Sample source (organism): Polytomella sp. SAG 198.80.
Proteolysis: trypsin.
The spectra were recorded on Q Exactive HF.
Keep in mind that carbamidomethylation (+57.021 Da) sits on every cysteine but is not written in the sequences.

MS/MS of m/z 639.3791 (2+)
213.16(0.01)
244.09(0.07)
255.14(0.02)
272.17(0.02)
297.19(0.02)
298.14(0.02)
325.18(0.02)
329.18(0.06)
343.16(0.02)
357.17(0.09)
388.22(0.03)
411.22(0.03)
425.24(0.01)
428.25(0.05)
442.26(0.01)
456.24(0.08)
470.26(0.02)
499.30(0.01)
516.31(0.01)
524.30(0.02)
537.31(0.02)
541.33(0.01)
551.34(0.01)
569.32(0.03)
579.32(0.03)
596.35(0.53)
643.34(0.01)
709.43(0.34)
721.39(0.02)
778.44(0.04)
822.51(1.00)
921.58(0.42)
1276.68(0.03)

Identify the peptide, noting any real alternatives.
GADLVIIPAGVPR
How sure: 99%

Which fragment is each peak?
272.17	y2+
499.30	y5+
596.35	y6+
709.43	y7+
822.51	y8+
921.58	y9+
244.09	b3+
357.17	b4+
456.24	b5+
569.32	b6+
255.14	y2-NH3+
579.32	y6-NH3+
329.18	a4+
428.25	a5+
541.33	a6+
213.16	internal-LV
325.18	internal-PAGV

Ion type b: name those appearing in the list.
b3, b4, b5 and b6.

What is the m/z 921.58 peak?
It is y9+ at m/z 921.58: the last 9 residues (VIIPAGVPR), charge 1+.